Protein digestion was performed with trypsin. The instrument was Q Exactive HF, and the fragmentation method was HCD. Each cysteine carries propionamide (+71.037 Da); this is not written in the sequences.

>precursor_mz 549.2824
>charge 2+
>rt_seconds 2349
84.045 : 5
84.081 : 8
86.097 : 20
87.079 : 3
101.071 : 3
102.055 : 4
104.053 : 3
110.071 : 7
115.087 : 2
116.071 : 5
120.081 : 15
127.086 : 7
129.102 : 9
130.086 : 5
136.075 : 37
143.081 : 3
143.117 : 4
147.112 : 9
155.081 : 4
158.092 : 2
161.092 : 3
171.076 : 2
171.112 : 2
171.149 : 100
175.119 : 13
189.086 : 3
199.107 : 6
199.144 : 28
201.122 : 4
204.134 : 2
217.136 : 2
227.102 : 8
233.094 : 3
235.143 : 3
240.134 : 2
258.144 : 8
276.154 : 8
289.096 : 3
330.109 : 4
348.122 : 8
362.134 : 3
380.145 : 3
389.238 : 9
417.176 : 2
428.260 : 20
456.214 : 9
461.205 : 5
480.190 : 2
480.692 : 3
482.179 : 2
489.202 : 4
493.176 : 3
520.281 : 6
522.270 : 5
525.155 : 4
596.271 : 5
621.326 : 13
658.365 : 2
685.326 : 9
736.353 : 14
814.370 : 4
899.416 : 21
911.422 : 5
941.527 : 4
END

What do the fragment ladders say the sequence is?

Precursor at m/z 549.2824 and 2+, hence neutral mass 1096.550 Da.

y-ion series, C-terminus onward, starting at 19.018 (water plus a proton):
y1 147.112: +128.094 = K
y2 276.154: +129.042 = E
y3 389.238: +113.084 = L/I
y4 520.281: +131.043 = M
y5 621.326: +101.045 = T
y6 736.353: +115.027 = D
y7 899.416: +163.063 = Y
Interval from the last y ion to the full peptide (MH+): 198.14 = possibly V + V

From these steps alone: [gap 198.14]YDTMLEK. Any L could be I.

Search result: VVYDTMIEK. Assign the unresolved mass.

198.14: VV, 198.137 by calculation
The peptide's calculated mass is 1096.547 Da.

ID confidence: 0.99
Matched peaks:
147.112  y1 +K
276.154  y2 +E
389.238  y3 +I
520.281  y4 +M
621.326  y5 +T
736.353  y6 +D
899.416  y7 +Y
199.144  b2 +VV
129.102  y1-H2O
130.086  y1-NH3
258.144  y2-H2O
171.149  a2
233.094  internal TM
330.109  internal DTM-H2O
348.122  internal DTM
362.134  internal YDT-H2O
380.145  internal YDT
461.205  internal DTMI
84.045  immonium E-H2O
84.081  immonium K-NH3
86.097  immonium L/I
102.055  immonium E
104.053  immonium M
136.075  immonium Y